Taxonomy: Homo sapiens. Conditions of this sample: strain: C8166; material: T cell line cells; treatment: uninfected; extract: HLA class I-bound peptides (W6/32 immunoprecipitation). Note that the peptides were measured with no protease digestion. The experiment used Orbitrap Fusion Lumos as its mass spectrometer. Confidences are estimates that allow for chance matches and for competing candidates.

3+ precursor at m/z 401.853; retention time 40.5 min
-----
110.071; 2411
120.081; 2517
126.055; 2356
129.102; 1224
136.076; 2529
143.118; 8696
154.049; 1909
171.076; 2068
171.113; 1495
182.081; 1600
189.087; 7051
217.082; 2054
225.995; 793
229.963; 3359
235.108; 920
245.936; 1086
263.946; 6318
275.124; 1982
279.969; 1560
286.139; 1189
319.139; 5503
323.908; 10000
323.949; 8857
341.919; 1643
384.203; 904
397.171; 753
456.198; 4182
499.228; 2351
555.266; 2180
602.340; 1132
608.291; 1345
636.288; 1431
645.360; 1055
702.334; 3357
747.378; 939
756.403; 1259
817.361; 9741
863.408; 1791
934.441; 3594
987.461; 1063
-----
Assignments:
- H immonium, 110.071
- F immonium, 120.081
- Y immonium, 136.076
- y1, 182.081
- a2, 189.087
- b2, 217.082
- int. GID, 286.139
- y2, 319.139
- int. FVH, 384.203
- y3, 456.198
- int. DFVH, 499.228
- y4, 555.266
- y5, 702.334
- y6, 817.361
- y8, 987.461
Likeliest peptide: SEGIDFVHHY, confident, 99%
Modified residues: none
Molecular formula: C55H74N14O17
Monoisotopic mass: 1202.5356 Da
Matched intensity: 42%
Bond coverage: 7 of 9
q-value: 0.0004
From protein: General transcription and DNA repair factor IIH helicase subunit XPD (ERCC2, P18074)
Position in protein: 605-614
Precursor neutral mass: 1202.537 Da